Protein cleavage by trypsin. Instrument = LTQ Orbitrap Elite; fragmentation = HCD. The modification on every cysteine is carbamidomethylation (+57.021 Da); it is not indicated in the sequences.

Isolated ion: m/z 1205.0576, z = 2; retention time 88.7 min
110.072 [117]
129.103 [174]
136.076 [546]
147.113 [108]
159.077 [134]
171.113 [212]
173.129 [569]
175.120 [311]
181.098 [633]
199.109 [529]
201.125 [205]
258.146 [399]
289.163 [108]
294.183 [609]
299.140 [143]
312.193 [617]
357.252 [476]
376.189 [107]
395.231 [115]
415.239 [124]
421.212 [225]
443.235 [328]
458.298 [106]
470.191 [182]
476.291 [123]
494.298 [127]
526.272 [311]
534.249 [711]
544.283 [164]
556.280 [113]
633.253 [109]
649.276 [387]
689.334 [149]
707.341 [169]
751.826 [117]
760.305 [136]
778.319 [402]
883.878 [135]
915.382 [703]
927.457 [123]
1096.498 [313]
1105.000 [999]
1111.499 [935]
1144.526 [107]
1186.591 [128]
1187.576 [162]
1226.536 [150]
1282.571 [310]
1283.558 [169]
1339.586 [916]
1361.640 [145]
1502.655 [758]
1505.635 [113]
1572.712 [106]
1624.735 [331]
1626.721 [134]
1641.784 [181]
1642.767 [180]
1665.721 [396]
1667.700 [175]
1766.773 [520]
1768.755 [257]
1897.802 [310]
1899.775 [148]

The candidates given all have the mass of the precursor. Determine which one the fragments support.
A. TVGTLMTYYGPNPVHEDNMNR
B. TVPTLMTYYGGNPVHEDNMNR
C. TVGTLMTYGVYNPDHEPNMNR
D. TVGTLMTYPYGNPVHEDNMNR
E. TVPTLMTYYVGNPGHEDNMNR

B = TVPTLMTYYGGNPVHEDNMNR.

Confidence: very high, 99%
Peak labels: y19^2 (1105.000); y9 (1111.499); y12 (1339.586); y13 (1502.655); y4 (534.249); y7 (915.382); internal PT-H2O (181.098); internal PTL (312.193); internal PTL-H2O (294.183); a2 (173.129); immonium Y (136.076); internal PT (199.109); y15 (1766.773); y6 (778.319); y14 (1665.721); y5 (649.276); internal PTLM (443.235); y19-NH3^2 (1096.498); y1 (175.120); y11 (1282.571); y16 (1897.802); internal PT-CO (171.113); b2 (201.125); internal PTLMT (544.283); y6-H2O (760.305); y15^2 (883.878); b5-H2O (494.298); immonium H (110.072); y13^2 (751.826); y2 (289.163)